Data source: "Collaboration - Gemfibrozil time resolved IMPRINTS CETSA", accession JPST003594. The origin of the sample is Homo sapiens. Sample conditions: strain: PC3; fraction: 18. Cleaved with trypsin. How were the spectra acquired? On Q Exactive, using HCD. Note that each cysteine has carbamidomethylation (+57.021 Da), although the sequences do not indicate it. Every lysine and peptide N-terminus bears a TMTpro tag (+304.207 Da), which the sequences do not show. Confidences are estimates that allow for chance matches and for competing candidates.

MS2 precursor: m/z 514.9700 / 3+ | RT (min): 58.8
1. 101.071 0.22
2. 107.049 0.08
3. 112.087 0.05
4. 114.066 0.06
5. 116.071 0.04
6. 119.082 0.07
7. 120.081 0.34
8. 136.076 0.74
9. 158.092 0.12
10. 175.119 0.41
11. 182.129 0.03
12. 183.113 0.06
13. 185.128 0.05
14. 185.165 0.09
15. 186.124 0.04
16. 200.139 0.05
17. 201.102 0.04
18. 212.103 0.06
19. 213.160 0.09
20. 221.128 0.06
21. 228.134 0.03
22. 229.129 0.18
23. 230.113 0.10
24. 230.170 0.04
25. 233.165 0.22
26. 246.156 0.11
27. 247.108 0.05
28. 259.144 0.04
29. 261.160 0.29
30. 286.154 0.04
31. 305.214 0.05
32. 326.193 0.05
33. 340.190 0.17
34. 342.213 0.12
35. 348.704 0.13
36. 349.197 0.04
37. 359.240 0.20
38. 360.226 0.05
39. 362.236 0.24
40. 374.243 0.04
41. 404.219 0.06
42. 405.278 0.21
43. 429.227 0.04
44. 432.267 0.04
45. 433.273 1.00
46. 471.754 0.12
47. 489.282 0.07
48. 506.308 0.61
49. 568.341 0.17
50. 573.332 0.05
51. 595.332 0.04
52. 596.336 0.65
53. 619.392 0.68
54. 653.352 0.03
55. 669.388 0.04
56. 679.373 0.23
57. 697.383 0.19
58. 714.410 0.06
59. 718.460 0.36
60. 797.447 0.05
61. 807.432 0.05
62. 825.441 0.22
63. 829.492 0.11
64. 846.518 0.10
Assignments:
* 101.071 = imm Q
* 112.087 = imm R-NH3
* 120.081 = imm F
* 136.076 = imm Y
* 158.092 = y1-NH3
* 175.119 = y1
* 185.128 = LA internal
* 185.165 = VI-CO internal
* 200.139 = QV-CO internal
* 212.103 = TQ-H2O internal
* 213.160 = VI internal
* 228.134 = QV internal
* 229.129 = y2-NH3
* 230.113 = TQ internal
* 233.165 = IF-CO internal
* 246.156 = y2
* 261.160 = IF internal
* 305.214 = whole tag
* 342.213 = y3-NH3
* 359.240 = y3
* 360.226 = VIF internal
* 362.236 = b1
* 374.243 = IFL internal
* 405.278 = a2
* 433.273 = b2
* 489.282 = y4-NH3
* 506.308 = y4
* 568.341 = a3
* 596.336 = b3
* 619.392 = y5
* 669.388 = a4
* 679.373 = b4-H2O
* 697.383 = b4
* 718.460 = y6
* 797.447 = a5
* 807.432 = b5-H2O
* 825.441 = b5
* 829.492 = y7-NH3
* 846.518 = y7
Best hit: GAYTQVIFLAR, almost certain
Mods: only the fixed ones | Calculated monoisotopic mass: 1541.8891 Da | Error: -0.6 ppm | Share of listed intensity explained: 85% | Bond coverage: 10 of 10 | Source protein: Lysosomal alpha-glucosidase (GAA, P10253) | Position in protein: 871-881